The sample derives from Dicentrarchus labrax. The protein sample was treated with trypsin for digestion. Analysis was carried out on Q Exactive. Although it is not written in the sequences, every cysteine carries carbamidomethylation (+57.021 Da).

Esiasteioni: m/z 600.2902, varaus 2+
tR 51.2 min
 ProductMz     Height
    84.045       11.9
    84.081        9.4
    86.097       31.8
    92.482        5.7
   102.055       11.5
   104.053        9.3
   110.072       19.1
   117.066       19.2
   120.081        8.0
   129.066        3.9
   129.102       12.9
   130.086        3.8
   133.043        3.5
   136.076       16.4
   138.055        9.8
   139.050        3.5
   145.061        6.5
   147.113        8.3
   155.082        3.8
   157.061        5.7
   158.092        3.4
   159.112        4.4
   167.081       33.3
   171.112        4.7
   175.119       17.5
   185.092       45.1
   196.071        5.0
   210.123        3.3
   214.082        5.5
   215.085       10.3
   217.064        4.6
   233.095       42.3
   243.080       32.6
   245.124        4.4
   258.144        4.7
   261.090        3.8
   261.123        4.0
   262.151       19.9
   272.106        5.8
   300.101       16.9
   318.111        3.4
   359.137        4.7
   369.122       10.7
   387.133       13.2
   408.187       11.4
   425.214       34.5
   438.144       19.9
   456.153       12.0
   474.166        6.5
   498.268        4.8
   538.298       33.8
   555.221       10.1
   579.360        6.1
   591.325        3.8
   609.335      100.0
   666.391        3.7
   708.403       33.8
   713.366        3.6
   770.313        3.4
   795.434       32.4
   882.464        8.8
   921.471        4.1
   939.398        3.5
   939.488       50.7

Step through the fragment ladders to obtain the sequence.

A neutral mass of 1198.566 Da follows from the precursor at m/z 600.2902 with charge 2+.

y ladder, read from the C-terminal end, beginning with water plus a proton (19.018):
y1 175.119: +156.101 = R
y2 262.151: +87.032 = S
y3 425.214: +163.063 = Y
y4 538.298: +113.084 = L/I
y5 609.335: +71.037 = A
y6 708.403: +99.068 = V
y7 795.434: +87.031 = S
y8 882.464: +87.030 = S
y9 939.488: +57.024 = G
Last y -> MH+ (whole peptide): 260.09 = possibly E + M

b ions read from the N-terminal end; the starting point is a proton (1.007):
b2 261.090: +260.083 = possibly E + M
b3 318.111: +57.021 = G

That gives [260.083]GSSVALYSR; these steps do not settle the rest. L = Leu or Ile.

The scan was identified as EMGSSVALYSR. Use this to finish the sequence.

260.083: EM, 260.083 by calculation
The whole peptide comes to 1198.565 Da, against 1198.566 measured.

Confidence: near certain, 99%
Explained peaks: imm(E-H2O) = 84.05; imm(L/I) = 86.10; a1 = 102.06; imm(M) = 104.05; int. GS-CO = 117.07; imm(Y) = 136.08; int. GS = 145.06; y1-NH3 = 158.09; int. VA = 171.11; y1 = 175.12; a2 = 233.10; b2-H2O = 243.08; y2-NH3 = 245.12; int. SVA = 258.14; b2 = 261.09; y2 = 262.15; b3-H2O = 300.10; b3 = 318.11; b4-H2O = 387.13; y3-NH3 = 408.19; y3 = 425.21; b5-H2O = 474.17; y4 = 538.30; y5-H2O = 591.33; y5 = 609.34; y6 = 708.40; y7 = 795.43; y8 = 882.46; y9-H2O = 921.47; y9 = 939.49